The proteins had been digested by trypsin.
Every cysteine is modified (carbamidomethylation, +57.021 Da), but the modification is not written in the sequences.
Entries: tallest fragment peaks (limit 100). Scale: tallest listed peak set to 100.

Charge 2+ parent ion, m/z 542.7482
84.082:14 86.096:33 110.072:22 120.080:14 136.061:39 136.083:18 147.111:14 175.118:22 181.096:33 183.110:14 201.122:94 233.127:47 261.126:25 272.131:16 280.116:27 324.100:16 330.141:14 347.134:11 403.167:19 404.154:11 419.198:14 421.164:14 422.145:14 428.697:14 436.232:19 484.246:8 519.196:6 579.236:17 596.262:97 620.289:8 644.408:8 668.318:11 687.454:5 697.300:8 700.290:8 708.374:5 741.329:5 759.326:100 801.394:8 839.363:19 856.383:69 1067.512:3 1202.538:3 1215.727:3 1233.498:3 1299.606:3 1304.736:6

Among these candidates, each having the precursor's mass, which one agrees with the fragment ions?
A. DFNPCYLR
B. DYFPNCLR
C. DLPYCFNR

Candidate C, DLPYCFNR. How many b and y ions match? 2 for A, 1 for B and 6 for C.

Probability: 0.99
What each peak is:
175.118 y1
436.232 y3
596.262 y4
759.326 y5
856.383 y6
428.697 y6^2+
272.131 y2-NH3
419.198 y3-NH3
579.236 y4-NH3
839.363 y6-NH3
201.122 a2
233.127 internal PY-CO
261.126 internal PY
324.100 internal YC
422.145 internal CFN
86.096 imm(L/I)
120.080 imm(F)